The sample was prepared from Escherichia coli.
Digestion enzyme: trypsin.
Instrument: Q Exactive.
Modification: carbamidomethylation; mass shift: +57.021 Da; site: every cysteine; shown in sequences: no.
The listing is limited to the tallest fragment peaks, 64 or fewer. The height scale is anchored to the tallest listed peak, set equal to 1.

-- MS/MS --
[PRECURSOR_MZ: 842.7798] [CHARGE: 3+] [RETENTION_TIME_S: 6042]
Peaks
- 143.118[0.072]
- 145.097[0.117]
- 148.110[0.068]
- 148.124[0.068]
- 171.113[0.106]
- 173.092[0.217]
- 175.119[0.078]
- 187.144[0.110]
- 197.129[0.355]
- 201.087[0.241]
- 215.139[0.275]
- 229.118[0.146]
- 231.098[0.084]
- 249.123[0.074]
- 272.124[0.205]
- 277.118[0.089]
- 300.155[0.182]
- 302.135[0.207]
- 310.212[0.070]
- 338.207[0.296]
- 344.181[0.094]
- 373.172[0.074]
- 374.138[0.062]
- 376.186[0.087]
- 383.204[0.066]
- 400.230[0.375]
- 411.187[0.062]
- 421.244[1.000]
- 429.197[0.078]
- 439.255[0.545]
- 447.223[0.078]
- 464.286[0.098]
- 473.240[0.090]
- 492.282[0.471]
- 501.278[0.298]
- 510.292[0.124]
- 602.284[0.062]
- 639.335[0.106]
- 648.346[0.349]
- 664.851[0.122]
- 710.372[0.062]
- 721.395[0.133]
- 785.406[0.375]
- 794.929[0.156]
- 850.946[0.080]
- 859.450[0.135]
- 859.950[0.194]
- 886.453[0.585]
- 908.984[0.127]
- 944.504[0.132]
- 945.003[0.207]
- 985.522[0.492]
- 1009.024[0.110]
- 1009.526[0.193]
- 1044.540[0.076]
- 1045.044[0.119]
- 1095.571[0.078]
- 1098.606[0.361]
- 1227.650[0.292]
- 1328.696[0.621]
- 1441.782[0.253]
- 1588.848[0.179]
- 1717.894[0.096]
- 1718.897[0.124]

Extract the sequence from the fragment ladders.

The precursor ion (m/z 842.7798, charge 3+) has a neutral mass of 2525.318 Da.

With water plus a proton (19.018) as the starting point, the y ladder from the C-terminus reads:
y1 175.119: +156.101 = R
y3 400.230: +225.111 = a gap (could be P + Q, in either order)
y4 501.278: +101.048 = T
y5 648.346: +147.068 = F
y6 785.406: +137.060 = H
y7 886.453: +101.047 = T
y8 985.522: +99.069 = V
y9 1098.606: +113.084 = L/I
y10 1227.650: +129.044 = E
y11 1328.696: +101.046 = T
y12 1441.782: +113.086 = L/I
y13 1588.848: +147.066 = F
y14 1717.894: +129.046 = E
Step from the final y ion to the whole peptide (MH+): 808.43 = an open gap

For the b series, read from the N-terminus and start from a proton (1.007):
b 338.207: +337.200 = an open gap
b 439.255: +101.048 = T
b 510.292: +71.037 = A
b 639.335: +129.043 = E
b 710.372: +71.037 = A

Joining the ladders at b 710.372 and y 1717.894: 99.07 = V

The steps fix (337.200 Da)TAEAVEFLTELVTHFT(225.111 Da)R, where a mass stands for residues that they leave open. L = Leu or Ile.

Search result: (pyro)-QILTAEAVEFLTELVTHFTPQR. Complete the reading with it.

(pyro)-QIL accounts for the 337.200 gap (calc. 337.200).
PQ accounts for the 225.111 gap (calc. 225.111).
The whole peptide comes to 2525.317 Da, against 2525.318 measured.

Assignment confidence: 0.99
Peaks accounted for: 421.244 (b4-H2O), 1328.696 (y11), 886.453 (y7), 439.255 (b4), 985.522 (y8), 492.282 (b5-H2O), 785.406 (y6), 400.230 (y3), 1098.606 (y9), 197.129 (a2), 648.346 (y5), 501.278 (y4), 338.207 (b3), 1227.650 (y10), 215.139 (LT internal), 1441.782 (y12), 201.087 (AE internal), 173.092 (TA internal), 945.003 (y16^2+ 13C), 302.135 (TAE internal), 272.124 (AEA internal), 859.950 (y14^2+ 13C), 1009.526 (y17^2+ 13C), 300.155 (EAV internal), 1588.848 (y13), 794.929 (y13^2+), 229.118 (VE internal), 859.450 (y14^2+), 721.395 (y12^2+), 944.504 (y16^2+), 908.984 (y15^2+), 510.292 (b5), 1718.897 (y14 13C), 664.851 (y11^2+), 1045.044 (y18^2+ 13C), 145.097 (TA-CO internal), 187.144 (LT-CO internal), 1009.024 (y17^2+), 639.335 (b6), 171.113 (AV internal), 1717.894 (y14), 344.181 (LTE internal), 277.118 (EF internal), 376.186 (VEF internal), 231.098 (TE internal), 175.119 (y1), 447.223 (AVEF internal), 429.197 (EAVE internal), 1044.540 (y18^2+), 249.123 (FT internal), 373.172 (TAEA internal), 143.118 (AV-CO internal), 310.212 (a3), 383.204 (y3-NH3), 710.372 (b7)